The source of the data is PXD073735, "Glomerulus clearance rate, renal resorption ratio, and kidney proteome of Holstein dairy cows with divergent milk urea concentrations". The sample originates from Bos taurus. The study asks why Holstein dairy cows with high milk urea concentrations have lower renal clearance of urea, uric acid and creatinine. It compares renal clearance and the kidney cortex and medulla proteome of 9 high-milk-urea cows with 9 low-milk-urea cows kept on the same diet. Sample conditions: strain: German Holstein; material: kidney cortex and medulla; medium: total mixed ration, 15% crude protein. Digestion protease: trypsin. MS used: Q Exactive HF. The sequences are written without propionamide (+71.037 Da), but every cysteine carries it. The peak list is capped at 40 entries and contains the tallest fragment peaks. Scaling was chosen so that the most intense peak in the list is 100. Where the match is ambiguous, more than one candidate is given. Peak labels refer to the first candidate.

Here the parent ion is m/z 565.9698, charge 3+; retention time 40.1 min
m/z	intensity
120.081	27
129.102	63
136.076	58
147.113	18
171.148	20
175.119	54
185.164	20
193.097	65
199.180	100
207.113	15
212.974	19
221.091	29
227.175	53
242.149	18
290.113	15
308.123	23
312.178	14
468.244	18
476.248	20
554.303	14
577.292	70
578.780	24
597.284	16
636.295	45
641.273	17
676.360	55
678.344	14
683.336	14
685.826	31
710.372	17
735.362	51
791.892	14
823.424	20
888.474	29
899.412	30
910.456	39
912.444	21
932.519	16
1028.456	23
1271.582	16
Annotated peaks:
* 175.119 = y(1)
* 199.180 = a(2)
* 227.175 = b(2)
* 312.178 = y(2)
* 554.303 = y(4)
* 578.780 = y(9)(2+)
* 636.295 = y(10)(2+)
* 683.336 = y(5)
* 685.826 = y(11)(2+)
* 735.362 = y(12)(2+)
* 791.892 = y(13)(2+)
* 899.412 = y(7)
* 1028.456 = y(8)
* 1271.582 = y(10)
Interpretation: LLVVDKETDEELHR
Confidence in the match: 0.99
Modifications: none
Elemental formula: C73H122N20O26
Matched intensity: 39%
Bonds covered: 11 of 13
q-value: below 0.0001
Protein match: Na(+)/H(+) exchange regulatory cofactor NHE-RF (NHERF2, G3N1L5)
Location: 85-98
Order taken from the database: T8-D9, E11-L12
Probable second peptide in the scan: GYSFVTTAER, charge 2, m/z 565.78; its peaks: b(2) 221.091, b(3) 308.123, y(4) 476.248, y(5) 577.292, y(6) 676.360, y(7) 823.424, y(8) 910.456